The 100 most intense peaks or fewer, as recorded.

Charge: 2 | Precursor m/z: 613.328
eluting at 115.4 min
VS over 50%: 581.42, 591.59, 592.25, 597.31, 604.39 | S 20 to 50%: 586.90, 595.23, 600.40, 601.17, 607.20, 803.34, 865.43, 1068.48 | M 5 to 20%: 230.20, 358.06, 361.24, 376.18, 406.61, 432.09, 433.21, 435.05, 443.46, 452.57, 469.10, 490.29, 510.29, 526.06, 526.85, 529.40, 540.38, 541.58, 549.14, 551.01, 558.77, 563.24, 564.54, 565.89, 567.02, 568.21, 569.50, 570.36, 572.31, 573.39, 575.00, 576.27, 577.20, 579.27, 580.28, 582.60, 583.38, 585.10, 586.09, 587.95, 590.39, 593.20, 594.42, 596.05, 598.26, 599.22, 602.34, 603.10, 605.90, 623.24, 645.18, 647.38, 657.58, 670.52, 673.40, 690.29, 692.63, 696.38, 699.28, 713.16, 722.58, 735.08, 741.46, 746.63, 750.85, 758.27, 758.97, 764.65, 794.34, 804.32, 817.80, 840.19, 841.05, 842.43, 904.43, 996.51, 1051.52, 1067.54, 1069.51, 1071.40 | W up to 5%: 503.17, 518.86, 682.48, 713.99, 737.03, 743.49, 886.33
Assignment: [TMT6plex]-MAGSNITFR 90%
Theoretical neutral mass: 1224.6488 Da; Backbone bonds with an ion: 7 of 8; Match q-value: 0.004; Precursor neutral mass: 1224.641 Da; Stretches of unproven order: G3-S4
Fragment matches:
mz,ion
361.24,b(1)
432.09,b(2)
576.27,b(4)
604.39,precursor-H2O²⁺
673.40,b(5)-NH3
690.29,b(5)
794.34,y(7)
803.34,b(6)
804.32,b(6)+i
865.43,y(8)
904.43,b(7)
1051.52,b(8)

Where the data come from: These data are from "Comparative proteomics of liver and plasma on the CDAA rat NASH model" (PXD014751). The sample comes from Rattus norvegicus. The sample: strain: Han Wistar (RjHan:WI); time: 12 weeks on diet; diet: CDAA and CSAA animals mixed in one TMT plex. Protease for the digest: trypsin. Precursors were fragmented using CID; instrument: Orbitrap Fusion Lumos. Fragment tolerance: 0.5 m/z.